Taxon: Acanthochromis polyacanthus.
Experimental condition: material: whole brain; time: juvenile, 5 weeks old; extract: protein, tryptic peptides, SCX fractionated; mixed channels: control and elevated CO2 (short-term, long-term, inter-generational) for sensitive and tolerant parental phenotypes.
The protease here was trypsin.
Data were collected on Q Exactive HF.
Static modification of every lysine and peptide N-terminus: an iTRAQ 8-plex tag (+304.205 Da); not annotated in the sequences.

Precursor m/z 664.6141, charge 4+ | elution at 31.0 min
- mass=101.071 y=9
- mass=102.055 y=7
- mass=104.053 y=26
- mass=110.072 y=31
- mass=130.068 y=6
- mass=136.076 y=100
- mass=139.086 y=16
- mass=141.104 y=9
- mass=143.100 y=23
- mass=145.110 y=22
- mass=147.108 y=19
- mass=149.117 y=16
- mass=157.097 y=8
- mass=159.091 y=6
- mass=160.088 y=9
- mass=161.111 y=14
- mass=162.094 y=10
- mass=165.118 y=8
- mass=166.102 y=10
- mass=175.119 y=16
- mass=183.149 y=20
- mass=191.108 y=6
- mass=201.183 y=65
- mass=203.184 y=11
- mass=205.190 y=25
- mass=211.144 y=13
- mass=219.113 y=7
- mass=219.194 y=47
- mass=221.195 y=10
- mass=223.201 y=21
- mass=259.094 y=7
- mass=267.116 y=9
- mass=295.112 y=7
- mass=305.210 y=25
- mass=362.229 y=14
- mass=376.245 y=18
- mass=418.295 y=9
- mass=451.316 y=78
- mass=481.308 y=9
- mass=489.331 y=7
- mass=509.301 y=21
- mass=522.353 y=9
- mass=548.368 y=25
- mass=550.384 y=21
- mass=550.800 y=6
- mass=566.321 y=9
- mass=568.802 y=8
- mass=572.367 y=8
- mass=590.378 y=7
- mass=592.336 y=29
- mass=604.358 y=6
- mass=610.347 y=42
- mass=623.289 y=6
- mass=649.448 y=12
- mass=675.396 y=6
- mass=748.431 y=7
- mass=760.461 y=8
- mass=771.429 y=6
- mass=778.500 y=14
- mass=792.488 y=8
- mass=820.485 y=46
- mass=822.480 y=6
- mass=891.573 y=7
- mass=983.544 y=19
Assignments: y1 +K 451.316; y2 +V 550.384; y3 +V 649.448; y4 +E 778.500; y5 +L 891.573; y11^2 771.429; b1 +G 362.229; b2 +F 509.301; b3 +T 610.347; b5 +PL 820.485; b6 +Y 983.544; b3-H2O 592.336; a2 481.308; a5 792.488; int(PL-CO) 183.149; int(PL) 211.144; int(YM-CO) 267.116; int(YM) 295.112; imm(Q) 101.071; imm(E) 102.055; imm(M) 104.053; imm(H) 110.072; imm(Y) 136.076; whole tag 305.210
Sequence: GFTPLYMAAQENHLEVVK
Match confidence: firm, 99%
Close rivals: -
Modified residues: only the fixed ones; Monoisotopic mass: 2654.4352 Da; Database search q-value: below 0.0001; Protein's organism: Acanthochromis polyacanthus; Observed mass: 2654.427 Da; Order taken from the database: P4-L5, A8-H13